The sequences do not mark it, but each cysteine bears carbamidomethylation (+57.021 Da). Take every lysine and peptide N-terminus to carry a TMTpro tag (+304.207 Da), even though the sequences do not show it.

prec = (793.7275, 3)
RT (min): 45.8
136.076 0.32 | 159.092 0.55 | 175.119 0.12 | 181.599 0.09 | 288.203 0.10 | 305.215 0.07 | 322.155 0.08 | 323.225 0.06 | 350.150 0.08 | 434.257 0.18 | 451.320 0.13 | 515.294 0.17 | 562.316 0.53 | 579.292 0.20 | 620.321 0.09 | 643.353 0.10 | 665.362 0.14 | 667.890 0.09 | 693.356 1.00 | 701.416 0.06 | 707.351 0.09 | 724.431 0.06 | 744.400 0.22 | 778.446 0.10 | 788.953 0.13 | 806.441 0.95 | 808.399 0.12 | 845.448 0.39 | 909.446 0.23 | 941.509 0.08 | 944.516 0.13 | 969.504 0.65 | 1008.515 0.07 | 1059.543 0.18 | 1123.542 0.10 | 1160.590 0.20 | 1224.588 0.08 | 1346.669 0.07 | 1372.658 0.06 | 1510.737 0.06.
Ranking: {"EQMIYWTDVTTQGSM[+15.9949]IR": "99%"}
Modifications: oxidation on M15 | Calculated monoisotopic mass: 2378.1571 Da | Explained intensity: 90% | Bond coverage: 14 of 16 | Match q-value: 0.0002 | Protein match: Prolow-density lipoprotein receptor-related protein 1 (Lrp1, Q91ZX7) | Residues: 3069-3085 | Measured neutral mass: 2378.161 Da | Order taken from the database: G13-M15
Fragment annotation: {"136.076": "imm Y", "159.092": "imm W", "175.119": "y1", "288.203": "y2", "305.215": "tag ion", "322.155": "int(YW-CO)", "350.150": "int(YW)", "434.257": "b1", "515.294": "y5-CH4SO", "562.316": "b2", "579.292": "y5", "643.353": "y6-CH4SO", "665.362": "a3", "693.356": "b3", "707.351": "y6", "744.400": "y7-CH4SO", "778.446": "a4", "806.441": "b4", "808.399": "y7", "845.448": "y8-CH4SO", "909.446": "y8", "941.509": "a5", "944.516": "y9-CH4SO", "969.504": "b5", "1008.515": "y9", "1059.543": "y10-CH4SO", "1123.542": "y10", "1160.590": "y11-CH4SO", "1224.588": "y11", "1346.669": "y12-CH4SO"}

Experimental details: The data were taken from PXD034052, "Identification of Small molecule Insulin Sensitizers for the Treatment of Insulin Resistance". Material from Mus musculus was analysed. The study develops a luminescence-based high-throughput assay for GLUT4 translocation and identifies a small-molecule insulin sensitizer that acts through Unc119 proteins, independently of PPAR. Proteomics samples were TMTpro 16-plex labelled, pooled and fractionated, so each run holds a mix of conditions. The protein sample was treated with trypsin for digestion. Acquisition: HCD on Orbitrap Eclipse.